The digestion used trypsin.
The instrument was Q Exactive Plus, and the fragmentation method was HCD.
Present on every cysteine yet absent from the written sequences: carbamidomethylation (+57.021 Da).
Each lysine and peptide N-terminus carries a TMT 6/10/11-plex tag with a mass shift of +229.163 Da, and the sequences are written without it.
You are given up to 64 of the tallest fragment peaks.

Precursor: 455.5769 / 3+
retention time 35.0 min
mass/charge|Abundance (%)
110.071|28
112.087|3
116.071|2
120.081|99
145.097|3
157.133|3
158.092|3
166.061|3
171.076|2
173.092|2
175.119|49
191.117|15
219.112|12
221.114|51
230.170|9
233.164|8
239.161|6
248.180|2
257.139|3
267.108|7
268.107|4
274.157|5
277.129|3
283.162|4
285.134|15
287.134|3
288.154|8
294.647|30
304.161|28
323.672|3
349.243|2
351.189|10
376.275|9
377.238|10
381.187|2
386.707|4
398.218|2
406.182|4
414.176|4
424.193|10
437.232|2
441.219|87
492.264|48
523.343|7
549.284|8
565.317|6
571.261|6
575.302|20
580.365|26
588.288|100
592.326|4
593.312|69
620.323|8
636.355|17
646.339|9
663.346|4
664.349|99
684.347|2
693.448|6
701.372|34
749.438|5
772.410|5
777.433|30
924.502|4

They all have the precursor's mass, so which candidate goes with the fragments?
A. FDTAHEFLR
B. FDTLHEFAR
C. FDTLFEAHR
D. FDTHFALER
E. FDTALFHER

Answer: E

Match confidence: 99%
Fragment matches: 110.07 [imm. H], 112.09 [imm. R-NH3], 120.08 [imm. F], 145.10 [internal TA-CO], 158.09 [y1-NH3], 173.09 [internal TA], 175.12 [y1], 221.11 [y3++], 230.17 [tag ion], 257.14 [internal FH-CO], 267.11 [internal HE], 285.13 [internal FH], 287.13 [y2-NH3], 294.65 [y4++], 304.16 [y2], 349.24 [a1], 351.19 [y5++], 377.24 [b1], 386.71 [y6++], 398.22 [internal LFH], 414.18 [internal FHE], 424.19 [y3-NH3], 437.23 [y7++], 441.22 [y3], 492.26 [b2], 565.32 [a3], 571.26 [y4-NH3], 575.30 [b3-H2O], 588.29 [y4], 593.31 [b3], 636.36 [a4], 646.34 [b4-H2O], 664.35 [b4], 684.35 [y5-NH3], 701.37 [y5], 749.44 [a5], 772.41 [y6], 777.43 [b5], 924.50 [b6]